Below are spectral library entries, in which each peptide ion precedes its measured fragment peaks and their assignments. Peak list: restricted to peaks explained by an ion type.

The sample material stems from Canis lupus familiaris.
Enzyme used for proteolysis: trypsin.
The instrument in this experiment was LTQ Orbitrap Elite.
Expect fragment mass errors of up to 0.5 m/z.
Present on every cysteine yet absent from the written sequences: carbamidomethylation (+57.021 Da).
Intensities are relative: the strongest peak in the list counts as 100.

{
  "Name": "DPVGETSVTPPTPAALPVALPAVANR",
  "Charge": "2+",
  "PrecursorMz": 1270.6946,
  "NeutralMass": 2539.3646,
  "mz": [1655.0,1655.9,886.5,1007.6,1756.0,1757.0,627.4,1359.9,1008.6,1913.9,868.3,887.5,1533.8,828.1,1914.9,1360.8,1534.8,1262.8,869.5,740.4,668.4,1191.8,785.5,811.5,1115.3,1420.6,1942.0],
  "intensity": [100,78,30,30,23,23,21,16,16,15,14,13,13,13,12,8,6,6,6,5,5,4,4,4,4,4,3],
  "annotation": ["y17","y17 M+1","b9","y10","y18","y18 M+1","y6","y14","y10 M+1","b20","b9-H2O","b9 M+1","b16","y17++","b20 M+1","y14 M+1","b16 M+1","y13","b9-H2O M+1","y7","b7-H2O","y12","b8","y8","y23++","b15","y20"]
}
Assignment confidence: very high